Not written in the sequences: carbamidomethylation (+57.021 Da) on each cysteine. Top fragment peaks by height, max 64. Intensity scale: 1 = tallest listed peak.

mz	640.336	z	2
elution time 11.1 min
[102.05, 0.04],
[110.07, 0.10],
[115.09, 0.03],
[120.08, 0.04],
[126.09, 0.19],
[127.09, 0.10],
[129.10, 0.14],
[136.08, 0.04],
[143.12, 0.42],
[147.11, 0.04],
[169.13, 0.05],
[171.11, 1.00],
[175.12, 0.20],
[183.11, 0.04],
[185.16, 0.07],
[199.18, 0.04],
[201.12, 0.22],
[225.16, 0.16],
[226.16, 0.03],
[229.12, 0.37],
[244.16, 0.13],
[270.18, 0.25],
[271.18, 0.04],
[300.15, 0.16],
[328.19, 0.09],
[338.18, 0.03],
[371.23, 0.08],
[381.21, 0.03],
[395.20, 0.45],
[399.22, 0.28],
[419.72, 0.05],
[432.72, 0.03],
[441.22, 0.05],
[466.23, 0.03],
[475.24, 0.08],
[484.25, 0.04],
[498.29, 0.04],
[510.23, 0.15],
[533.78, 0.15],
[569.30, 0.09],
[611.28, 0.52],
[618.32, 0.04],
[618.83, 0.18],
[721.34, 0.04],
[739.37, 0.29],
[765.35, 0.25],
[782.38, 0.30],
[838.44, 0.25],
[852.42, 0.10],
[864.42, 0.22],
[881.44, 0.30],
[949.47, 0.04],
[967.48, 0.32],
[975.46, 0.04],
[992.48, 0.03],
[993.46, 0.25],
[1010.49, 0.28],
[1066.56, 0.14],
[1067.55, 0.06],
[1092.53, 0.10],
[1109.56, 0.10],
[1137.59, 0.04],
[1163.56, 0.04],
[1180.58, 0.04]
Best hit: VAVEVK(+43.01)TDGYR
Certainty: 90%
Modifications: carbamylation on K6
Formula: C55H90N16O19
Calculated mass: 1278.6568 Da
Explained intensity: 66%
Bonds covered: 9 of 10
From protein: DNA gyrase subunit B (gyrB, P35886)
Observed mass: 1278.657 Da
Residues the ladder does not order: V1-A2
Peak assignments: 175.12 (y1) | 338.18 (y2) | 395.20 (y3) | 510.23 (y4) | 611.28 (y5) | 782.38 (y6) | 881.44 (y7) | 441.22 (y7 2+) | 1010.49 (y8) | 1109.56 (y9) | 171.11 (b2) | 270.18 (b3) | 399.22 (b4) | 498.29 (b5) | 765.35 (y6-NH3) | 864.42 (y7-NH3) | 432.72 (y7-NH3 2+) | 992.48 (y8-H2O) | 993.46 (y8-NH3) | 1092.53 (y9-NH3) | 1163.56 (y10-NH3) | 381.21 (b4-H2O) | 143.12 (a2) | 371.23 (a4) | 201.12 (int(VE-CO)) | 229.12 (int(VE)) | 300.15 (int(AVE)) | 328.19 (int(VEV)) | 102.05 (E immonium) | 136.08 (Y immonium)

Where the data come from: The biological source of the sample is Streptomyces coelicolor. Conditions of this sample: strain: M145; material: mycelium cells; medium: TSB with 50 mM glucose; time: log phase, 2 days. Enzymatic digestion was performed using trypsin. How were the spectra acquired? On Q Exactive HF-X, using HCD.